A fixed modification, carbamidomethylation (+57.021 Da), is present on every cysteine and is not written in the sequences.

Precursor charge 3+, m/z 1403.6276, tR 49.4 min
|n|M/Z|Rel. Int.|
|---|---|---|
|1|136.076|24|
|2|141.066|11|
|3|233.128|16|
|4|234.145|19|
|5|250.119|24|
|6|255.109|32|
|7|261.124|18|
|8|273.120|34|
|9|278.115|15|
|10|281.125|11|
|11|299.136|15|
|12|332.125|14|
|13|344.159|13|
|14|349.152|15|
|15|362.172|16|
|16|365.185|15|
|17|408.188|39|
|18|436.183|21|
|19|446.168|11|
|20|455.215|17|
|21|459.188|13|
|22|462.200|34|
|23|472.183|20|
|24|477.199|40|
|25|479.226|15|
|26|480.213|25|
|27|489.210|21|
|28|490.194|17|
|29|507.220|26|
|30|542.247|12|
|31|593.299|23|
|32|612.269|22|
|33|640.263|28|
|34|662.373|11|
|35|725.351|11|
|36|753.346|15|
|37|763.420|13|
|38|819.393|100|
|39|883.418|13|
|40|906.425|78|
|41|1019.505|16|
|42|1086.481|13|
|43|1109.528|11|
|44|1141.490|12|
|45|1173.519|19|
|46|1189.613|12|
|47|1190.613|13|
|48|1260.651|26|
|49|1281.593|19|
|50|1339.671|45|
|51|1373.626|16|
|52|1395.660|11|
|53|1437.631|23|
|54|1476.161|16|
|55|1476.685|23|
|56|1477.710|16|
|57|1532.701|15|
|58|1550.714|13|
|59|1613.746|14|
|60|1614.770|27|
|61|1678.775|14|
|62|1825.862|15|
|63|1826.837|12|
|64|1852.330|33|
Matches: {"GTNYAPYTDYICLDGWQYYHNHTDAGLISPELDMSK": 0.90}
Modified residues: only the fixed ones
Chemical formula: C188H266N46O61S2
Theoretical neutral mass: 4207.8568 Da
Mass error: +1.0 ppm
Share of listed intensity explained: 65%
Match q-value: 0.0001
Order not shown by the fragments: G1-N3, P6-D9, Y10-C12, L13-D14, G15-D24, G26-L27, P30-E31, S35-K36
Fragment ions:
136.076	Y immonium
141.066	b2-H2O
233.128	internal PY-CO
234.145	y2
250.119	internal NY-CO
255.109	b3-H2O
261.124	internal PY
273.120	b3
278.115	internal NY
344.159	internal PYT-H2O
349.152	internal NYA
362.172	internal PYT
365.185	y3
408.188	a4
436.183	b4
446.168	internal CLDG
455.215	internal PELD
462.200	y4-H2O
477.199	internal PYTD
479.226	a5
480.213	y4
489.210	b5-H2O
490.194	b5-NH3
507.220	b5
593.299	y5
640.263	internal PYTDY
753.346	internal PYTDYI
819.393	y7
906.425	y8
1019.505	y9
1189.613	y11
1190.613	y11 13C
1260.651	y12
1281.593	y22²⁺
1395.660	y24²⁺
1613.746	y27²⁺
Likely interfering peptide: IPTVADNGDVFGAITYSTAGM[+15.9949]GEVSYR/2 at m/z 1404.16, with b9 883.418, y11 1173.519, y13 1437.631, y14 1550.714, y16 1678.775

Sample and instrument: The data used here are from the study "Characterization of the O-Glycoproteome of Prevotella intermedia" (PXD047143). Origin (species): Prevotella intermedia ATCC 25611 = DSM 20706. Experimental condition: strain: ATCC 25611. Peptides were produced with trypsin as the protease. Recorded on Orbitrap Fusion Lumos.